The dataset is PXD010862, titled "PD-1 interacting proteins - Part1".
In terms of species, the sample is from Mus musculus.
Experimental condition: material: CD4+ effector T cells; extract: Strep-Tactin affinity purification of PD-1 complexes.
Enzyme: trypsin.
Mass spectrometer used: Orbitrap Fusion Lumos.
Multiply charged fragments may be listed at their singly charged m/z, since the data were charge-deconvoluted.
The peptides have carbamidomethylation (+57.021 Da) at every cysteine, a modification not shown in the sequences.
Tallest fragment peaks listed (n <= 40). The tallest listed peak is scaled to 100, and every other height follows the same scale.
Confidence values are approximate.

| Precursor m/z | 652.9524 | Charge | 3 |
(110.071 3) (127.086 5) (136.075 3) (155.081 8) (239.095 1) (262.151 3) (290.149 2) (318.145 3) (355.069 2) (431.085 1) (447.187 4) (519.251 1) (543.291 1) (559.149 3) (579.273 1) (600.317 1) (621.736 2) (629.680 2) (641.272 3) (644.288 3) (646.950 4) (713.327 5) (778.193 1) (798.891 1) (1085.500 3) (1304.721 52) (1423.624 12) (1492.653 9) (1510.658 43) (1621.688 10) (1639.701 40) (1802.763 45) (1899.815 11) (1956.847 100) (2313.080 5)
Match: GPYESGSGHSS(+27.99)GLGHQESR
Confidence: toss-up
Next best: GPYESGSGHS(+27.99)SGLGHQESR (toss-up)
Source protein: Hornerin (HRNR, Q86YZ3)
Location: 572-590
Organism: Homo sapiens
Peak assignments (best match): p 1956.85; y17 1802.76; y15 1510.66; y16 1639.70; y14 1423.62; y18 1899.82; y16-18 1621.69; y15-18 1492.65; b2 155.08; y6 713.33; a2 127.09; p-18^3 646.95; b4 447.19; y2 262.15; b3 318.15; y10 1085.50; imm. Y 136.08; imm. H 110.07; a3 290.15; y4 519.25